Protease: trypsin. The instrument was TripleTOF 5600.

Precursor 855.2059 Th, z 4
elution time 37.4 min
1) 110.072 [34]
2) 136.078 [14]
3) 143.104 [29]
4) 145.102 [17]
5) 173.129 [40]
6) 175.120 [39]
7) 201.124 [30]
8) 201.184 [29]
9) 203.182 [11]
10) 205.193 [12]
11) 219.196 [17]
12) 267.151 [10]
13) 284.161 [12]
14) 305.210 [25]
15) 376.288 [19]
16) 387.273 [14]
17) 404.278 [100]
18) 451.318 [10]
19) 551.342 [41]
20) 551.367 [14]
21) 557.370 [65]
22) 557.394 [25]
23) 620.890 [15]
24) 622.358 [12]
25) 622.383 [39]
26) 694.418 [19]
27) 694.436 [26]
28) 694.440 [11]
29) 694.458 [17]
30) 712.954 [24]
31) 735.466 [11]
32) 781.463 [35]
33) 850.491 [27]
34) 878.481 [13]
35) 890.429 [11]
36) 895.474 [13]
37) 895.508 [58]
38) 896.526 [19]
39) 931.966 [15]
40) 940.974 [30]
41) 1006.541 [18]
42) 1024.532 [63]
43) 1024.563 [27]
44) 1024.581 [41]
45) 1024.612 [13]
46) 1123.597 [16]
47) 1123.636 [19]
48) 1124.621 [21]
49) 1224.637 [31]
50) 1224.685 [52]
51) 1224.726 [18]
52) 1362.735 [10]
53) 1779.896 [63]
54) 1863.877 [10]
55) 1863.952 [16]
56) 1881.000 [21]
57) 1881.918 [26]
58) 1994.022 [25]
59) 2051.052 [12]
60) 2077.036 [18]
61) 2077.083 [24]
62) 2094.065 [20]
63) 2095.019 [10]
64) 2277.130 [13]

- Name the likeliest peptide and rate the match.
  - (+304.21)-VFALDQNMRPSTDTLTVTVENSHGLLVR	0.99

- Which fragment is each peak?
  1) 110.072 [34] [imm. H]
2) 136.078 [14] [n/a]
3) 143.104 [29] [n/a]
4) 145.102 [17] [n/a]
5) 173.129 [40] [internal-TV-CO]
6) 175.120 [39] [y1]
7) 201.124 [30] [internal-TV]
8) 201.184 [29] [n/a]
9) 203.182 [11] [n/a]
10) 205.193 [12] [n/a]
11) 219.196 [17] [n/a]
12) 267.151 [10] [n/a]
13) 284.161 [12] [n/a]
14) 305.210 [25] [whole tag]
15) 376.288 [19] [a1]
16) 387.273 [14] [y3]
17) 404.278 [100] [b1]
18) 451.318 [10] [n/a]
19) 551.342 [41] [b2]
20) 551.367 [14] [n/a]
21) 557.370 [65] [y5]
22) 557.394 [25] [n/a]
23) 620.890 [15] [n/a]
24) 622.358 [12] [n/a]
25) 622.383 [39] [b3]
26) 694.418 [19] [n/a]
27) 694.436 [26] [y6]
28) 694.440 [11] [n/a]
29) 694.458 [17] [n/a]
30) 712.954 [24] [n/a]
31) 735.466 [11] [b4]
32) 781.463 [35] [y7]
33) 850.491 [27] [b5]
34) 878.481 [13] [y8-NH3]
35) 890.429 [11] [n/a]
36) 895.474 [13] [n/a]
37) 895.508 [58] [y8]
38) 896.526 [19] [n/a]
39) 931.966 [15] [b14-H2O 2+]
40) 940.974 [30] [b14 2+]
41) 1006.541 [18] [y9-H2O]
42) 1024.532 [63] [n/a]
43) 1024.563 [27] [y9]
44) 1024.581 [41] [n/a]
45) 1024.612 [13] [n/a]
46) 1123.597 [16] [n/a]
47) 1123.636 [19] [y10]
48) 1124.621 [21] [n/a]
49) 1224.637 [31] [n/a]
50) 1224.685 [52] [y11]
51) 1224.726 [18] [n/a]
52) 1362.735 [10] [b9-NH3]
53) 1779.896 [63] [b13]
54) 1863.877 [10] [n/a]
55) 1863.952 [16] [b14-NH3]
56) 1881.000 [21] [n/a]
57) 1881.918 [26] [n/a]
58) 1994.022 [25] [b15]
59) 2051.052 [12] [n/a]
60) 2077.036 [18] [n/a]
61) 2077.083 [24] [b16-H2O]
62) 2094.065 [20] [n/a]
63) 2095.019 [10] [n/a]
64) 2277.130 [13] [n/a]

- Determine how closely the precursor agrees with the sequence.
  Calculated m/z: 855.2080; error: -2.5 ppm.